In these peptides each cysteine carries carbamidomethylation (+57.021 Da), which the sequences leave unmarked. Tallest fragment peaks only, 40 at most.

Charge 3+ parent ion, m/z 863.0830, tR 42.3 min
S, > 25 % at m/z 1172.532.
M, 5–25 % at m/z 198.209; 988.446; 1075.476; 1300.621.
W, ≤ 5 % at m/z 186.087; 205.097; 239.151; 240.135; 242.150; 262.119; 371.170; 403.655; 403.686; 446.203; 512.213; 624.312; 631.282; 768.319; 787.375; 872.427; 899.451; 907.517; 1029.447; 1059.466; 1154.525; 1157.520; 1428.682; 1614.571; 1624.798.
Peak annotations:
624.31: y5
787.38: y6 +Y
988.45: y9 +GGS
1075.48: y10 +S
1172.53: y11 +P
1300.62: y12 +K
1428.68: y13 +Q
899.45: y17^2
205.10: b2 +FG
262.12: b3 +G
1154.53: y11-18
1029.45: b11-17
186.09: int(NA)
242.15: int(LQ)
371.17: int(NANA)
446.20: int(PYNA)
631.28: int(PYNANA)
Hits: {"FGGPGPYNANALQKPSGGSYSAYQR": "90%"}
Mods: none
Elemental formula: C115H167N33O36
Theoretical neutral mass: 2586.2251 Da
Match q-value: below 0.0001
Organism: Schistosoma mansoni
Order not shown by the fragments: F1-G2, P4-N8, A9-L12, G17-S19, S21-R25

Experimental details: The sample was sourced from Schistosoma mansoni. The sample: material: esophageal fragment; time: adult, 45 days after mouse infection. Enzyme used for proteolysis: trypsin.